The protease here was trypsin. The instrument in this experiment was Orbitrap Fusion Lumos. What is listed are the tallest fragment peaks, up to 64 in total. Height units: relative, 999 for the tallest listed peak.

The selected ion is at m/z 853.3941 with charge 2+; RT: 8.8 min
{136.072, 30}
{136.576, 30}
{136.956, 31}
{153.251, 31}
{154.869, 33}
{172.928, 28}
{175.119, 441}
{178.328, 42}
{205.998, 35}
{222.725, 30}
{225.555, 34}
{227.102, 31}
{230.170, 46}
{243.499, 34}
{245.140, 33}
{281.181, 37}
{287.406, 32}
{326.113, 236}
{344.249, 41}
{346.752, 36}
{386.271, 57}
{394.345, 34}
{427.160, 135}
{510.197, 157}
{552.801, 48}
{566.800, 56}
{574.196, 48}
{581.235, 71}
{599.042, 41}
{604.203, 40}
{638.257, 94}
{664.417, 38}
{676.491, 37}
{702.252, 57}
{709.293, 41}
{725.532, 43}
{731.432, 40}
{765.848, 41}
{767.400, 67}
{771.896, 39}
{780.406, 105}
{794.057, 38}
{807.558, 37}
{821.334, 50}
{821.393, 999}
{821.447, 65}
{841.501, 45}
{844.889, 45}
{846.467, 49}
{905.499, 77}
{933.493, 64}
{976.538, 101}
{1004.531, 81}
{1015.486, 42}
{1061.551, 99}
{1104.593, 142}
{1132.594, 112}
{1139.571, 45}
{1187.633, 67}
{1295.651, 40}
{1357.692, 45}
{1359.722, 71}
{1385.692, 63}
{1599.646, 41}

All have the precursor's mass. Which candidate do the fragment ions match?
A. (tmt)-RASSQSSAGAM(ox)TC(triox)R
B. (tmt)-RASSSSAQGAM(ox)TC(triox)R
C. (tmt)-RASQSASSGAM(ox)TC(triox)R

The answer is (tmt)-RASSQSSAGAM(ox)TC(triox)R, option A. Matched ions (b and y): 12 for A, 10 for B and 10 for C.

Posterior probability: 90%
Fragment assignments: y1 +R = 175.119; y2 +C(triox) = 326.113; y3 +T = 427.160; y4 +M(ox) = 574.196; y6 +GA = 702.252; b1 +(tmt)-R = 386.271; b6 = 846.467; b7 +S = 933.493; b8 +A = 1004.531; b9 +G = 1061.551; b10 +A = 1132.594; b10 2+ = 566.800; y4-CH4SO = 510.197; y5-CH4SO = 581.235; y6-CH4SO = 638.257; y7-CH4SO = 709.293; a7 = 905.499; a8 = 976.538; a10 = 1104.593; precursor-CH4SO 2+ = 821.393; tag ion = 230.170